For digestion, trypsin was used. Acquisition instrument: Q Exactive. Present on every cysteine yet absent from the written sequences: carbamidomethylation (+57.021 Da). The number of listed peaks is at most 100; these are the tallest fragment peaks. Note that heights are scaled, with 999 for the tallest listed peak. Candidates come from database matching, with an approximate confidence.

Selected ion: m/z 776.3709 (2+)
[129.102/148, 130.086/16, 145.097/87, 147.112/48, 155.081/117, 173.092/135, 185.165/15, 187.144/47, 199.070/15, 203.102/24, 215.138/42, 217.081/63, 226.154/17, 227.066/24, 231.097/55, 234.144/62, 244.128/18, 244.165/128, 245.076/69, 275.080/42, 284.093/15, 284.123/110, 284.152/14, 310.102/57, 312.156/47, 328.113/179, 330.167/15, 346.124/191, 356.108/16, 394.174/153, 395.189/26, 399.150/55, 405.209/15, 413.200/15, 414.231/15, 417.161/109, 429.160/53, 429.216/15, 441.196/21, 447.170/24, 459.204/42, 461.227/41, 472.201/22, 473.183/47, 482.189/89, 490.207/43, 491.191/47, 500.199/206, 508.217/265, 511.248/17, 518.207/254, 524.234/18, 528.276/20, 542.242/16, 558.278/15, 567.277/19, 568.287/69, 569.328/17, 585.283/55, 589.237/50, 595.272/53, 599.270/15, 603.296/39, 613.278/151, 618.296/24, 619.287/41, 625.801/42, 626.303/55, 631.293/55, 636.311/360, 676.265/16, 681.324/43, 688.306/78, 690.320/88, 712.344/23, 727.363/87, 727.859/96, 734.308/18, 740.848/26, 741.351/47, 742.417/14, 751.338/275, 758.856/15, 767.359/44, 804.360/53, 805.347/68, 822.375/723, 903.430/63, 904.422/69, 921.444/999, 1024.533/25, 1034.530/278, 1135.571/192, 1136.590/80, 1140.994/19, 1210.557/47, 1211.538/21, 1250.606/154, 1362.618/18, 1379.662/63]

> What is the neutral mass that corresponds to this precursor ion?
Mass (neutral) 1550.727 Da, computed as (m/z − 1.00728) × 2.

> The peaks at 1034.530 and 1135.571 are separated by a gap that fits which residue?
The residue mass of threonine (T) is 101.048, which matches the gap of 101.041.

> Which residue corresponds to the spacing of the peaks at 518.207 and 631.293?
Observed difference: 113.086. Matching residue: leucine or isoleucine (L/I). Residue mass: 113.084.

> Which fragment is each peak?
147.11	y1 +K
234.14	y2 +S
394.17	y3 +C
508.22	y4 +N
636.31	y5 +K
751.34	y6 +D
822.38	y7 +A
921.44	y8 +V
461.23	y8++
1034.53	y9 +I
1135.57	y10 +T
568.29	y10++
1250.61	y11 +D
625.80	y11++
690.32	y12++ +E
740.85	y13++ +T
173.09	b2 +AT
417.16	b4 +ED
518.21	b5 +T
631.29	b6 +I
129.10	y1-H2O
130.09	y1-NH3
490.21	y4-H2O
491.19	y4-NH3
618.30	y5-H2O
619.29	y5-NH3
734.31	y6-NH3
804.36	y7-H2O
805.35	y7-NH3
903.43	y8-H2O
904.42	y8-NH3
1362.62	y12-NH3
681.32	y12-H2O++
155.08	b2-H2O
284.12	b3-H2O
399.15	b4-H2O
500.20	b5-H2O
613.28	b6-H2O
712.34	b7-H2O
145.10	a2
603.30	a6
767.36	prec-H2O++
187.14	int. TI-CO
199.07	int. DT-H2O
203.10	int. TE-CO
215.14	int. TI
217.08	int. DT
227.07	int. ED-H2O
231.10	int. TE
244.13	int. DK
245.08	int. ED
275.08	int. NC
312.16	int. DTI-H2O
328.11	int. TED-H2O
330.17	int. DTI
346.12	int. TED
414.23	int. VADK
447.17	int. TEDT
459.20	int. EDTI
626.30	y11++ isotope

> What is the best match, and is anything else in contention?
ATEDTIVADKNCSK
How sure: 0.99
Alternative assignments: none

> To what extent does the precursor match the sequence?
With a calculated m/z of 776.3696, the error comes to +1.7 ppm.

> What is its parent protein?
proteasome endopeptidase complex (MEDL_21537, A0A8S3RG78), residues 57 to 70.